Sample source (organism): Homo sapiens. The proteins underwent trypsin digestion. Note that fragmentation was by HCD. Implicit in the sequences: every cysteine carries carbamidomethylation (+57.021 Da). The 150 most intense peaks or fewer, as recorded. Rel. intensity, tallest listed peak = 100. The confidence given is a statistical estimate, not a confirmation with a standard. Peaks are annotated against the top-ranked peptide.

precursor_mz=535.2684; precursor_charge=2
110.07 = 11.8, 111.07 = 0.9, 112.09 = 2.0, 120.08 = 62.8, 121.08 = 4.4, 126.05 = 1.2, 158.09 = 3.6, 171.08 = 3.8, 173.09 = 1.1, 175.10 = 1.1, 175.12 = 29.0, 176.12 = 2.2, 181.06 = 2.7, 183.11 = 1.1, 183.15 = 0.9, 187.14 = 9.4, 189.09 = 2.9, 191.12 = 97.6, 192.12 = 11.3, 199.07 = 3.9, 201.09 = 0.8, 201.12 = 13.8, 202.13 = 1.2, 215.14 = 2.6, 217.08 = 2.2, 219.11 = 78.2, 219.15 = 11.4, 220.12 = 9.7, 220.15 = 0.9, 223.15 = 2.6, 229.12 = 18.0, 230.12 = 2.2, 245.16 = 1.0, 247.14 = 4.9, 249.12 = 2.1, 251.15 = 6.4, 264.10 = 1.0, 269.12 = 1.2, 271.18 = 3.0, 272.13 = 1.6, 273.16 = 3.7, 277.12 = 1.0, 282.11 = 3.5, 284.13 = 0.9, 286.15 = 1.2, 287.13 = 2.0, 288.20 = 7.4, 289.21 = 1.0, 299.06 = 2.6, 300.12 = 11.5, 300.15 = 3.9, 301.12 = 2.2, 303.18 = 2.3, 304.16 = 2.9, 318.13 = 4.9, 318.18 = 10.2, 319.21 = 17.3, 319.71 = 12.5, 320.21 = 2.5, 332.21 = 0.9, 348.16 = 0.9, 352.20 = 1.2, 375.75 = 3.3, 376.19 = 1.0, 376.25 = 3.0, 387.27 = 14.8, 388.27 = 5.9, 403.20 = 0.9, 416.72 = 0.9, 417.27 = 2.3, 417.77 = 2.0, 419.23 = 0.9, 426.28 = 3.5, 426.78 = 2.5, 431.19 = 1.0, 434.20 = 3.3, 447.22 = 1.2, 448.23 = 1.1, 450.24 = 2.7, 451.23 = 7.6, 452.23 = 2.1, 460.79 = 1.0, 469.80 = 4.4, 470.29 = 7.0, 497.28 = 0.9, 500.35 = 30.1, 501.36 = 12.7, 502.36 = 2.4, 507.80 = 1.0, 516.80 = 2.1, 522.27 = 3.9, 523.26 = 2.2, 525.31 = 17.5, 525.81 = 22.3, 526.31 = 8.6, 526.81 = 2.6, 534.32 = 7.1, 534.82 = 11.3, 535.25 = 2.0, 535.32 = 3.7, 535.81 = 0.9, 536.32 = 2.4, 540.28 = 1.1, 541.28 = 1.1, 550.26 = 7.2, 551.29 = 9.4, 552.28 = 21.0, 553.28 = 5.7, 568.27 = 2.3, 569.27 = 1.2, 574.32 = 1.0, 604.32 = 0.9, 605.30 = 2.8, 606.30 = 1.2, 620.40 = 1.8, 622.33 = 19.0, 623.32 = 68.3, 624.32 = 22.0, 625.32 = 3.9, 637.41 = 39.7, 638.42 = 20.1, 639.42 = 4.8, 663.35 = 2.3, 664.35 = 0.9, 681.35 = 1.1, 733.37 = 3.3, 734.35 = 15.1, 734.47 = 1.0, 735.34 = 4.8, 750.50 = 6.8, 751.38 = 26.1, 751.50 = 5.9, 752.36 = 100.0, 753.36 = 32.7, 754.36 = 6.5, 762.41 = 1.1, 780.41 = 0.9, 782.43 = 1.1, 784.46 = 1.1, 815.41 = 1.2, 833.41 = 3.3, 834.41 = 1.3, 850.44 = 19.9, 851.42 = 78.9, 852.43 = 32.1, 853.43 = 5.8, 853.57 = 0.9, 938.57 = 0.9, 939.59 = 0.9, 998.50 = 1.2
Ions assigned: imm. R-NH3 at 112.09; imm. F at 120.08; imm. F isotope at 121.08; y1-NH3 at 158.09; int(AT) at 173.09; y1 at 175.12; y1 isotope at 176.12; a2 at 191.12; a2 isotope at 192.12; int(EA) at 201.09; int(VE-CO) at 201.12; int(VE-CO) isotope at 202.13; b2 at 219.11; b2 isotope at 220.12; int(VE) at 229.12; int(VE) isotope at 230.12; int(FV) at 247.14; int(TF) at 249.12; int(FQ(+0.98)) at 277.12; y2-H2O at 286.15; y2-NH3 at 287.13; int(VEA) at 300.15; y2 at 304.16; b3 at 318.18; int(FVE) at 376.19; a4 at 419.23; y3-NH3 at 434.20; b4 at 447.22; y3 at 451.23; y3 isotope at 452.23; y4 at 552.28; y4 isotope at 553.28; y5-H2O at 605.30; y5-H2O isotope at 606.30; y5 at 623.32; y5 isotope at 624.32; y6-H2O at 734.35; y6-H2O isotope at 735.34; y6 at 752.36; y6 isotope at 753.36; y6 2nd isotope at 754.36; y7-H2O at 833.41; y7-H2O isotope at 834.41; y7 at 851.42; y7 isotope at 852.43; y7 2nd isotope at 853.43; y8 at 998.50
Plausible peptides:
- AFVEATFQ(+0.98)R 0.99
Modified residues: deamidation on Q8
Molecular formula: C49H72N12O15
Theoretical neutral mass: 1068.5240 Da
Precursor mass error: -1.6 ppm
Matched intensity: 60%
Source protein: DNA-directed RNA polymerase III subunit RPC5 (POLR3E, Q9NVU0)
Species: Homo sapiens